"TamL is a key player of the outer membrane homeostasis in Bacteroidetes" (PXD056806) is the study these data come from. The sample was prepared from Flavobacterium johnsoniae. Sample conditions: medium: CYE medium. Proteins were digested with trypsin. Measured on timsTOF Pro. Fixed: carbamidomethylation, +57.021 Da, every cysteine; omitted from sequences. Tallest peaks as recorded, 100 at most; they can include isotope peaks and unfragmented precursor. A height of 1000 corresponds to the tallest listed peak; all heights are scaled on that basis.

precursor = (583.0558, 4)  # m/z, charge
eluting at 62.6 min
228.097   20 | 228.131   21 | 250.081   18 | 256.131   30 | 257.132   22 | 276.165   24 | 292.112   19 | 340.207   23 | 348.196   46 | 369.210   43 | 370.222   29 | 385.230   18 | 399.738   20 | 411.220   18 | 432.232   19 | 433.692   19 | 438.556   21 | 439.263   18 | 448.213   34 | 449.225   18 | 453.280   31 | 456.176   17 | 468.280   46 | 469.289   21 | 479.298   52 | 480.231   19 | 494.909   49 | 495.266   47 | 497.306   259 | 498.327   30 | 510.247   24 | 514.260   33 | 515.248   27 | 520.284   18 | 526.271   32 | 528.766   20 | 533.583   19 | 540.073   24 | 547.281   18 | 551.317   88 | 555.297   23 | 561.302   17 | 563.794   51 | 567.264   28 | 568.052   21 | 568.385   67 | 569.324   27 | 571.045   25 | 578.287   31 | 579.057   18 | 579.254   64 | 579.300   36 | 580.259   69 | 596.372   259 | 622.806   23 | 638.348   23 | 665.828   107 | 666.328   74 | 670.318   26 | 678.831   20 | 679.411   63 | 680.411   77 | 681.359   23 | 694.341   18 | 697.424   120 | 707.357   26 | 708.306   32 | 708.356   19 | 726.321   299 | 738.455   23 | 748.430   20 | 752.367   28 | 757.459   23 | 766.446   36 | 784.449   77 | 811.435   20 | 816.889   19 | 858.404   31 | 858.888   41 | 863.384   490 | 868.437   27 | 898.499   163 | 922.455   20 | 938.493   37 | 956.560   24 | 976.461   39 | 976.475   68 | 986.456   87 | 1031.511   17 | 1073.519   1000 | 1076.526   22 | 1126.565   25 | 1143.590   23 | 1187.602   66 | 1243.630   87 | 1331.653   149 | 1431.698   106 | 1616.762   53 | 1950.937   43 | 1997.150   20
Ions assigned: b7-H2O(2+) 340.207 | internal-PGTL 369.210 | y4 448.213 | internal-PGTLV 468.280 | b5-H2O 479.298 | y8-NH3(2+) 480.231 | internal-PIHF 495.266 | b5 497.306 | b12-NH3(2+) 563.794 | internal-PGTLVT 569.324 | y5 579.254 | b6 596.372 | y12(2+) 665.828 | y12(2+) 13C 666.328 | b7-H2O 679.411 | b7 697.424 | y13-H2O(2+) 707.357 | y6-H2O 708.306 | y6 726.321 | b8-H2O 766.446 | b8 784.449 | y15(2+) 816.889 | y16-H2O(2+) 858.404 | y16-NH3(2+) 858.888 | y7 863.384 | b9 898.499 | y8 976.461 | y9 1073.519 | b12-NH3 1126.565 | b12 1143.590 | y11 1243.630 | y13 1431.698
First choice: KPGTLVTSNTSGIPIHFMSEGR [0.99]
PTMs: none | Calculated monoisotopic mass: 2328.1896 Da | Precursor mass error: +1.9 ppm | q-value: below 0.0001 | Protein: 3-hydroxyacyl-CoA dehydrogenase (SAMN05444388_102309, A0A1M5IZE1) | Residues: 127-148